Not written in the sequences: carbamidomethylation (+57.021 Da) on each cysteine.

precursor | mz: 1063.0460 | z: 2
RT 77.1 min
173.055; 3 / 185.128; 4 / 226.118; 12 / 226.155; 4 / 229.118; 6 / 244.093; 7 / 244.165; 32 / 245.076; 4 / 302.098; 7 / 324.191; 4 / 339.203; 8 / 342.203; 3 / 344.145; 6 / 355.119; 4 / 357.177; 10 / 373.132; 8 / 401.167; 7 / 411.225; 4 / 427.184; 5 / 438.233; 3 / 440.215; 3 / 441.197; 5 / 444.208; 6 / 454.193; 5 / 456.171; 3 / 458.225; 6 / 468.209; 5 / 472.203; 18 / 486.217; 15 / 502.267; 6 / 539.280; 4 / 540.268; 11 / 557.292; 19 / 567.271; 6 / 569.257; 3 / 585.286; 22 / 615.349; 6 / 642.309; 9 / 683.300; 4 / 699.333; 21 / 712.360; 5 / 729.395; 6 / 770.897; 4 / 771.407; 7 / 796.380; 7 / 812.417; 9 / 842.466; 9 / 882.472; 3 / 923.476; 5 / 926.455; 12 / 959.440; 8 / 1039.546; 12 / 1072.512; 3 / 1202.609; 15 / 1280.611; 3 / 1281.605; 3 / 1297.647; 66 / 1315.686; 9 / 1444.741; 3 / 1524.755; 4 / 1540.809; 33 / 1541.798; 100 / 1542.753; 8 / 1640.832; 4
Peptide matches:
1) LAGDEVPQLYLNLGGPEDPK (prob. 0.99)
PTMs: none | Formula: C95H149N23O32 | Matched intensity: 49% | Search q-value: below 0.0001
Marked peaks:
b2	185.128
y2-H2O	226.155
internal-AGD	244.093
y2	244.165
internal-GDE	302.098
internal-PQL	339.203
internal-DEV	344.145
b4	357.177
internal-AGDE	373.132
internal-GDEV	401.167
internal-DEVP	441.197
a5	458.225
b5-H2O	468.209
b5	486.217
internal-PQLY	502.267
a6	557.292
b6-H2O	567.271
b6	585.286
internal-PQLYL	615.349
y6	642.309
y7	699.333
internal-PQLYLN	729.395
y14++	770.897
y8	812.417
b9	923.476
y9	926.455
y10	1039.546
y11	1202.609
y12	1315.686
b15	1540.809

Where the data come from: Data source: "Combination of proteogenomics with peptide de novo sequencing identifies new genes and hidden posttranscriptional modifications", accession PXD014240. Sample organism: Sordaria macrospora. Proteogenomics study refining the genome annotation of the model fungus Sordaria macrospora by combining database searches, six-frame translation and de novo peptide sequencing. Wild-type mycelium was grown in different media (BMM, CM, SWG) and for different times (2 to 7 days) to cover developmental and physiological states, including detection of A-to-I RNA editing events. Sample conditions: strain: R19027 (wild type); genotype: wild type; genome: PRJNA391581; material: mycelium; time: 7 days; medium: BMM liquid medium; method: trypsin digestion, pH 8. The proteins were cleaved with trypsin.